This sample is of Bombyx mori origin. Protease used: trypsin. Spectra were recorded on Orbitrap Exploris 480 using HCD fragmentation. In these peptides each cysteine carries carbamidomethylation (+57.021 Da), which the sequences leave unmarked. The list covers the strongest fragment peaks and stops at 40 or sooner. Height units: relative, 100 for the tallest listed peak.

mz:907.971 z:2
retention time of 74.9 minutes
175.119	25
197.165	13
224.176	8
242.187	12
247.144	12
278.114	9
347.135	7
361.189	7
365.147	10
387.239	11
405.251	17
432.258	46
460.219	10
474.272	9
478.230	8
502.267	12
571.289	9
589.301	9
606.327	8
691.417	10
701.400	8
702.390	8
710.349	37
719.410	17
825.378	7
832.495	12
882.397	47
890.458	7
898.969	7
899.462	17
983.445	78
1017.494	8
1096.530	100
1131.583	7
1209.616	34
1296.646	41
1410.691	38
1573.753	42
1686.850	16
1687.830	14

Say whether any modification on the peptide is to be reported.
No modification to report.

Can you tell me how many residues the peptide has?
Length: 16 residues.

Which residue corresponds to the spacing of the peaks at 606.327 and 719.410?
Subtraction gives 113.083, which matches the residue mass of leucine or isoleucine (L/I) (113.084).

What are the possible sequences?
* KLYNSILTGDYDSAVR	0.99

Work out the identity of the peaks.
{"175.119": "y1", "432.258": "y4", "710.349": "y6", "825.378": "y7", "882.397": "y8", "983.445": "y9", "1096.530": "y10", "1209.616": "y11", "1296.646": "y12", "1410.691": "y13", "1573.753": "y14", "1686.850": "y15", "242.187": "b2", "405.251": "b3", "606.327": "b5", "719.410": "b6", "832.495": "b7", "224.176": "b2-H2O", "387.239": "b3-H2O", "502.267": "b4-NH3", "589.301": "b5-NH3", "701.400": "b6-H2O", "702.390": "b6-NH3", "691.417": "a6", "898.969": "precursor-H2O++", "899.462": "precursor-NH3++", "278.114": "int. YN", "347.135": "int. YNS-H2O", "365.147": "int. YNS", "478.230": "int. LYNS"}

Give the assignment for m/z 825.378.
The ion observed at m/z 825.378 is y7. It represents the last 7 residues (DYDSAVR), charge 1+.

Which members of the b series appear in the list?
b2, b3, b5, b6 and b7.